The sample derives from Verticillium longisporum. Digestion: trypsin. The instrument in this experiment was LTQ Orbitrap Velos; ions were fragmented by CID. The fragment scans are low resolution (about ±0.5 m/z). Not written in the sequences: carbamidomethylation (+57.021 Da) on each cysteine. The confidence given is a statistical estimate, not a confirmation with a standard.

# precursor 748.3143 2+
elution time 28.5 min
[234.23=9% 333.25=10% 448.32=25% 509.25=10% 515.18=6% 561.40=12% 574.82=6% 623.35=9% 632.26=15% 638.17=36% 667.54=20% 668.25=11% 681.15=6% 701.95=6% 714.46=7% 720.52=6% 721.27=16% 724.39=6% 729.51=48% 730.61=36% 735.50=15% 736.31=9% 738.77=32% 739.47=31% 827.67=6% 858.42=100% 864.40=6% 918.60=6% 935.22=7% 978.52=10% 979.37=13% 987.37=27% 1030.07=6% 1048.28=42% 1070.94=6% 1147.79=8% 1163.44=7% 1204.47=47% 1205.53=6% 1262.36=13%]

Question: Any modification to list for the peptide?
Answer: No, none to report.

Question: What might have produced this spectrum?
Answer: CMGCEPEAIDVSK (confidence 0.99)

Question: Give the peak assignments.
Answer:
  234.23 y2
  333.25 y3
  448.32 y4
  509.25 b4
  561.40 y5
  632.26 y6
  638.17 b5
  668.25 y12 2+
  739.47 precursor-H2O 2+
  858.42 y8
  864.40 b7
  935.22 b8
  987.37 y9
  1048.28 b9
  1147.79 y10
  1163.44 b10
  1204.47 y11
  1205.53 y11 iso1
  1262.36 b11

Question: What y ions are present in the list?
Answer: y2, y3, y4, y5, y6, y8, y9, y10, y11 and y12.

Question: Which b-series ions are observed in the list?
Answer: b4, b5, b7, b8, b9, b10 and b11.